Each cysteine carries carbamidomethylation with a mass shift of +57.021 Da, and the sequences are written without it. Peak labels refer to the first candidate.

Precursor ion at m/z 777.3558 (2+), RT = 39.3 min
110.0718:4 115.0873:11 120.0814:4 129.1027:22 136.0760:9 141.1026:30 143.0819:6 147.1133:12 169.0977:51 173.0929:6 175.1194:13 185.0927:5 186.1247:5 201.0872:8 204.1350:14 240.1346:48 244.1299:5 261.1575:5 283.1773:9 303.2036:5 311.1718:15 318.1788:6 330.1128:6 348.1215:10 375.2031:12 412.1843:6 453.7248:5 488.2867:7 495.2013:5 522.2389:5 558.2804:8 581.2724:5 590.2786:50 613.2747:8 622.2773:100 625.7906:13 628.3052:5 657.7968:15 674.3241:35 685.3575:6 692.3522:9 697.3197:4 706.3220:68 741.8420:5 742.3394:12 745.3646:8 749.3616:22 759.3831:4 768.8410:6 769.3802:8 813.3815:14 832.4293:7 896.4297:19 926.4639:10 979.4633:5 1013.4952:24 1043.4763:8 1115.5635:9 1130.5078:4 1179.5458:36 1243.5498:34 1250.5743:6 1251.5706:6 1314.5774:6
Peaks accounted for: 147.1133 y1+; 204.1350 y2+; 261.1575 y3+; 318.1788 y4+; 375.2031 y5+; 488.2867 y6+; 749.3616 y9+; 896.4297 y10+; 1243.5498 y13+; 622.2773 y13++; 1314.5774 y14+; 657.7968 y14++; 706.3220 y15++; 741.8420 y16++; 143.0819 b2+; 240.1346 b3+; 311.1718 b4+; 129.1027 y1-H2O+; 186.1247 y2-H2O+; 244.1299 y3-NH3+; 832.4293 y10-CH4SO+; 1179.5458 y13-CH4SO+; 590.2786 y13-CH4SO++; 613.2747 y13-H2O++; 674.3241 y15-CH4SO++; 697.3197 y15-H2O++; 115.0873 a2+; 283.1773 a4+; 745.3646 p-CH4SO++; 768.8410 p-NH3++; 141.1026 AP-CO internal; 169.0977 AP internal; 185.0927 PS internal; 330.1128 PSM[Dioxidation]-H2O internal; 348.1215 PSM[Dioxidation] internal; 120.0814 immonium F
Putative IDs:
1. AAPAPSM[Dioxidation]FGGM[Oxidation]LGGGGK | 0.90
Chemical formula: C65H104N18O22S2; Calculated mass: 1552.7014 Da; Backbone bonds with an ion: 12 of 16; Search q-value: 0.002; Protein: ZNF598/HEL2 PAH domain-containing protein (Esi_0638_0005, D7G5E7); Protein's organism: Ectocarpus siliculosus; Observed mass: 1552.697 Da

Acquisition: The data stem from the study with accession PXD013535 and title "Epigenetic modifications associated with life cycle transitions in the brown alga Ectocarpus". This sample is of Ectocarpus siliculosus origin. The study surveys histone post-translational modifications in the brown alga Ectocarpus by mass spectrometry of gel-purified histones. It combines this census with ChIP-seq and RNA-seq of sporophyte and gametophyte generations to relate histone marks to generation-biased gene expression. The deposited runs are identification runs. The proteins were cleaved with trypsin. Instrument = Q Exactive HF-X; fragmentation = HCD.